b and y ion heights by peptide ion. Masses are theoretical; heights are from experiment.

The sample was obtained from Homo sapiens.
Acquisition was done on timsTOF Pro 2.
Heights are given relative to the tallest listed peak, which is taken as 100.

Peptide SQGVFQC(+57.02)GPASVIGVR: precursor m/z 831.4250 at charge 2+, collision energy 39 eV
216.098	39	b2
273.119	100	b3
331.209	70	y3
372.188	88	b4
444.293	59	y4
519.256	37	b5
543.361	82	y5
630.393	79	y6
647.315	13	b6
798.483	87	y8
807.345	24	b7
855.505	97	y9
864.367	36	b8
1015.535	80	y10
1032.457	15	b10
1119.489	59	b11
1143.594	11	y11
1290.662	54	y12
1331.641	48	b13
1446.752	26	y14
1487.731	12	b15

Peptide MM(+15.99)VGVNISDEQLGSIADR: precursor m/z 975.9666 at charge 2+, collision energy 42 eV
361.183	71	y3
378.152	100	b3
435.173	57	b4
561.299	32	y5
648.284	88	b6
731.405	40	y7
963.427	50	b9
1303.649	31	y12
1417.692	15	y13
1573.782	15	y15

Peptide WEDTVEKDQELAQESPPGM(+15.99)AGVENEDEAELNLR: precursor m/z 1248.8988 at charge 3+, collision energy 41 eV
851.384	41	b14 2+
978.952	75	y18 2+
1022.468	58	y19 2+
1151.019	100	y21 2+
1186.537	86	y22 2+
1430.676	51	y12
1558.734	41	y14

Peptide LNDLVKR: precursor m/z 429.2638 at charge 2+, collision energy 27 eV
303.214	56	y2
343.161	72	b3
402.282	53	y3
515.366	64	y4
555.314	100	b5
630.393	72	y5
744.436	62	y6

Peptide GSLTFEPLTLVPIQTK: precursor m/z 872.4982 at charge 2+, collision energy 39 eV
359.193	47	b4
376.219	15	y3
489.303	27	y4
506.261	20	b5
586.356	100	y5
635.304	24	b6
685.424	51	y6
732.356	6	b7
798.508	14	y7
845.440	6	b8
899.556	51	y8
946.488	14	b9
1012.640	6	y9
1059.572	41	b10
1109.693	46	y10
1158.641	24	b11
1238.735	19	y11
1385.804	6	y12
1496.836	12	b14

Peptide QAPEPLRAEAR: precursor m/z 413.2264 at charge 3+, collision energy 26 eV
246.156	26	y2
297.156	9	b3
358.214	14	y6 2+
375.199	15	y3
406.741	54	y7 2+
446.236	28	y4
471.262	28	y8 2+
519.788	100	y9 2+
555.307	18	y10 2+
602.337	12	y5
941.516	4	y8

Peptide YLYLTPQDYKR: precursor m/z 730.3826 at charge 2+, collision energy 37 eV
277.155	69	b2
440.218	100	b3
466.277	14	y3
553.302	19	b4
709.363	7	y5
806.416	56	y6
907.463	22	y7
1020.547	27	y8
1183.611	14	y9

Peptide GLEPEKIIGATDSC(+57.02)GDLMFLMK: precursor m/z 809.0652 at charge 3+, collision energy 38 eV
278.153	29	y2
300.155	100	b3
391.237	27	y3
526.251	54	b5
538.306	23	y4
557.758	28	y9 2+
612.827	83	b12 2+
656.343	65	b13 2+
669.346	30	y5
709.312	79	y12 2+
736.359	30	b14 2+
767.430	67	b7
782.430	24	y6
880.514	48	b8
897.457	28	y7
954.479	40	y8
1008.572	13	b10
1063.520	11	y19 2+
1109.620	12	b11
1114.509	24	y9
1201.541	11	y10
1224.647	62	b12
1316.568	12	y11
1417.616	35	y12
1488.653	34	y13
1545.675	26	y14
1658.759	31	y15

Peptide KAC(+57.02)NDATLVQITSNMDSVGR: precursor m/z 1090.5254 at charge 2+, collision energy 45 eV
418.241	17	y4
589.240	29	b5
761.325	28	b7
778.351	64	y7
966.431	100	y9
973.477	49	b9
1207.574	32	y11
1306.642	52	y12